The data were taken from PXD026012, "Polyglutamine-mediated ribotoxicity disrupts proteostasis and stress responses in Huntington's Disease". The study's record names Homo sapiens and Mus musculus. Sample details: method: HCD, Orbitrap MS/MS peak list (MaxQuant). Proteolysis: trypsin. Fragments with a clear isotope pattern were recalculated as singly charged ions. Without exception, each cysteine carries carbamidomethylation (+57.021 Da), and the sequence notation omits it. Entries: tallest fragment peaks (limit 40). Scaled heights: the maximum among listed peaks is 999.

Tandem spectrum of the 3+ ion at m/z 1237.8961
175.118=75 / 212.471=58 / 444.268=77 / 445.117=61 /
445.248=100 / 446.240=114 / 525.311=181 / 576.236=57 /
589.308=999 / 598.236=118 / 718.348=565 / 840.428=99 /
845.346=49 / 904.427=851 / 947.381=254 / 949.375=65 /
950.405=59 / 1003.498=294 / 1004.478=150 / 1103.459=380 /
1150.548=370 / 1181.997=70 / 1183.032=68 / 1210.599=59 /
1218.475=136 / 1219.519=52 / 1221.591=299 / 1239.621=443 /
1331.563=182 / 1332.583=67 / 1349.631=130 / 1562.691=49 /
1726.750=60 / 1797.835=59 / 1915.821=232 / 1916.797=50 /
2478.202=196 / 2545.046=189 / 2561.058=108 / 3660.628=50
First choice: HAQGGM(ox)WYGVDINNENIADNFQAFVWEPAM(ox)VR (0.90)
Modifications: oxidation on M6 and oxidation on M30
Formula: C165H235N45O50S2
Precursor error: -0.2 ppm
Cleavages seen: 14 of 31
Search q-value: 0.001
Neutral mass: 3710.666 Da
Order taken from the database: H1-M6, W7-Y8, G9-V10, N13-I17, A18-F21, P28-V31
Explained peaks: {"175.12": "y1", "525.31": "y5-64", "589.31": "y5", "598.24": "b6", "718.35": "y6", "840.43": "y7-64", "904.43": "y7", "947.38": "b8", "1003.50": "y8", "1103.46": "b10", "1150.55": "y9", "1182.00": "b21^2", "1218.48": "b11", "1221.59": "y10", "1331.56": "b12", "1349.63": "y11", "1915.82": "b17", "2545.05": "b23-17"}